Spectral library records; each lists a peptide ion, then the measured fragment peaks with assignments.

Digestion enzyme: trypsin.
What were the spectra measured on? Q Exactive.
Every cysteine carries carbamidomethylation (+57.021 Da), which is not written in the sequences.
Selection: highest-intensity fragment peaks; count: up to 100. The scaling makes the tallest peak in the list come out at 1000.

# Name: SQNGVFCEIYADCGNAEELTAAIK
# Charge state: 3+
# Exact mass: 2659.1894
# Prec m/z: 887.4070
102.056(66) <immonium E>
104.696(48)
105.066(89)
112.033(103)
112.040(61)
112.781(69)
119.049(76)
120.081(167) <immonium F>
129.102(118) <y1-H2O>
130.086(123) <y1-NH3>
133.043(320) <immonium C(cam)>
136.076(1000) <immonium Y>
140.333(59)
147.113(299) <y1>
165.101(65)
165.426(55)
172.072(73) <int. NG>
173.093(80) <int. TA>
173.128(70)
185.165(59)
186.087(64) <int. NA>
187.144(54)
199.072(96) <b2-NH3>
200.140(59)
201.088(90) <int. AE>
207.113(126) <int. YA-CO>
215.142(55)
216.098(309) <b2>
218.058(58) <int. CG>
235.108(87) <int. YA>
249.159(61)
260.197(339) <y2>
266.827(51)
271.141(135) <int. NGV>
276.065(106) <int. DC>
290.080(88) <int. CE>
308.107(105) <int. FC>
331.237(73) <y3>
337.149(63)
357.211(66) <int. LTAA>
387.161(150) <b4>
402.269(237) <y4>
403.159(79)
437.148(287) <int. FCE>
452.182(69)
469.206(88) <b5-NH3>
494.250(71)
503.321(171) <y5>
528.934(58)
550.230(66) <int. FCEI>
575.228(61)
616.401(139) <y6>
633.671(61)
745.446(100) <y7>
787.681(75)
874.489(103) <y8>
910.339(78)
945.515(130) <y9>
1018.429(104) <b9-NH3>
1116.573(120) <y11>
1340.613(95)
1413.336(123)
2051.426(122)
2091.231(109)
2404.295(127)
2701.215(148)
Confidence: very strong, 99%